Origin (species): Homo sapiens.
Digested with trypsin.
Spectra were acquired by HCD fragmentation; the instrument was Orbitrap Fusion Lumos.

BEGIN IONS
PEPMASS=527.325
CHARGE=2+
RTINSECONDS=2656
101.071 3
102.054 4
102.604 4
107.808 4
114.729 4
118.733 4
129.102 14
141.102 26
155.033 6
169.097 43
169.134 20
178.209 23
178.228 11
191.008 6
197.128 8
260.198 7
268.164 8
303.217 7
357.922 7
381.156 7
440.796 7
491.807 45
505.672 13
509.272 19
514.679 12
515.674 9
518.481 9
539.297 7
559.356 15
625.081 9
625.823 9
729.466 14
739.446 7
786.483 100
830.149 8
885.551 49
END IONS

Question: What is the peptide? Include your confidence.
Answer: {"APVGGLGK[GG]LK": "confident"}

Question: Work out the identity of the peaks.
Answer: 129.102 = y1-H2O, 141.102 = a2, 169.097 = b2, 169.134 = int PV-CO, 197.128 = int PV, 260.198 = y2, 268.164 = b3, 491.807 = y9++, 559.356 = y4, 729.466 = y6, 786.483 = y7, 885.551 = y8

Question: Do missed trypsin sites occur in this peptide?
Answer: It has none.

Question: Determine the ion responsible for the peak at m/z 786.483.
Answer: The signal at m/z 786.483 corresponds to y7, namely the last 7 residues (GGLGKLK), charge 1+.

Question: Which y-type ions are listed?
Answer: y2, y4, y6, y7, y8 and y9.